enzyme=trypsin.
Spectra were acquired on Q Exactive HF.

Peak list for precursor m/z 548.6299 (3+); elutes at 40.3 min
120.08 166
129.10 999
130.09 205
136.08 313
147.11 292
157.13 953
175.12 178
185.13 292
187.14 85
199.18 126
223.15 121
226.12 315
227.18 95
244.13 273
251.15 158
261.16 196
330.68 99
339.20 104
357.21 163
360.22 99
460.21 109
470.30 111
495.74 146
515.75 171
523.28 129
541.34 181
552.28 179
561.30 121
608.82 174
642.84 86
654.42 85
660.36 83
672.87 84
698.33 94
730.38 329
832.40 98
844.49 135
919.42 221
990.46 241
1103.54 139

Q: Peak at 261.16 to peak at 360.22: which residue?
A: Gap 99.06: valine (V), residue mass 99.07.

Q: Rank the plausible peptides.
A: AIDKLLASGDHYVNK [99%]

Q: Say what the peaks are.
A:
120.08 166 unknown
129.10 999 y1-H2O
130.09 205 y1-NH3
136.08 313 imm(Y)
147.11 292 y1
157.13 953 a2
175.12 178 unknown
185.13 292 b2
187.14 85 unknown
199.18 126 int. LL-CO
223.15 121 unknown
226.12 315 unknown
227.18 95 int. LL
244.13 273 y2-NH3
251.15 158 unknown
261.16 196 y2
330.68 99 y5++
339.20 104 unknown
357.21 163 int. IDK
360.22 99 y3
460.21 109 y8++
470.30 111 int. IDKL
495.74 146 y9++
515.75 171 unknown
523.28 129 y4
541.34 181 b5
552.28 179 y10++
561.30 121 b11++
608.82 174 y11++
642.84 86 b12++
654.42 85 b6
660.36 83 unknown
672.87 84 y12++
698.33 94 unknown
730.38 329 y13++
832.40 98 y7
844.49 135 unknown
919.42 221 y8
990.46 241 y9
1103.54 139 y10

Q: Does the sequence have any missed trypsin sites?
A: 1; cleavage was missed after K4.